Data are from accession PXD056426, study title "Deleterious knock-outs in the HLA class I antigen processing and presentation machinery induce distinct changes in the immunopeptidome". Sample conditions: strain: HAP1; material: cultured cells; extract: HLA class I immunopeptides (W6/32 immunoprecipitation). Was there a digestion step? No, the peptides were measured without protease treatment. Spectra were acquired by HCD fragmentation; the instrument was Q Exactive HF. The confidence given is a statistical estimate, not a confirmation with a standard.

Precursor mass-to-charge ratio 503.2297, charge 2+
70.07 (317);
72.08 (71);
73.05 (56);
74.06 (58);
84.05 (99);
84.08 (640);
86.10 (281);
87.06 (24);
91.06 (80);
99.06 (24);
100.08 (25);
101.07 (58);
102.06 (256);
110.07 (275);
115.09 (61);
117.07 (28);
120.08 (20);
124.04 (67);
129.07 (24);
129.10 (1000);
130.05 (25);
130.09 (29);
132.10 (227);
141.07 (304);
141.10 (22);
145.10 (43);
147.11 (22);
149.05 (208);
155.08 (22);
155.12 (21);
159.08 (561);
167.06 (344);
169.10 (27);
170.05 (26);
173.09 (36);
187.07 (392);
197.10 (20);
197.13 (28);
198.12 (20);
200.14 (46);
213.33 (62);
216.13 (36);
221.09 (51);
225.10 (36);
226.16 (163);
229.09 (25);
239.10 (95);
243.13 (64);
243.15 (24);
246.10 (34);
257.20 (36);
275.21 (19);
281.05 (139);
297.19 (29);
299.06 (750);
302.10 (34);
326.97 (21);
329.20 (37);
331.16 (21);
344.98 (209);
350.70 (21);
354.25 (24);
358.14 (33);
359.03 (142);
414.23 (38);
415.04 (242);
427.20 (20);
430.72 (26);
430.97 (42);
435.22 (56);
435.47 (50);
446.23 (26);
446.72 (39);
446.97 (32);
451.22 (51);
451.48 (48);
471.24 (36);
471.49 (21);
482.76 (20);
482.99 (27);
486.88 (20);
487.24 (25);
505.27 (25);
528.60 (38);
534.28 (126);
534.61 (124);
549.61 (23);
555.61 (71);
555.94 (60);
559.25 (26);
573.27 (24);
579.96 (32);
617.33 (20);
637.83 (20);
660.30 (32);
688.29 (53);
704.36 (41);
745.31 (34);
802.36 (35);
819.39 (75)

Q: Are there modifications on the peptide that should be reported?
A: Modifications to report: none.

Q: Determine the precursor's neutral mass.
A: That works out to 1004.445 Da: (m/z − 1.00728) × 2.

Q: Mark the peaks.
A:
y1 +L 132.10
y5 617.33
y6 +S 704.36
y7 +D 819.39
b2 +GE 187.07
b3 +D 302.10
b7 745.31
y2-H2O 243.13
y7-NH3 802.36
a2 159.08
imm. E-H2O 84.05
imm. K-NH3 84.08
imm. L/I 86.10
imm. N 87.06
imm. E 102.06

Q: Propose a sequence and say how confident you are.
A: GEDSKNNEL, 95%

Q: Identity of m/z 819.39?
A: m/z 819.39: y7, the last 7 residues (DSKNNEL), charge 1+.

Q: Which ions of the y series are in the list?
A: y1, y5, y6 and y7.

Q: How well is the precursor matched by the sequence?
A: Using the theoretical m/z of 503.2278, one obtains an error of +3.8 ppm.

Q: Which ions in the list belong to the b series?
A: b2, b3 and b7.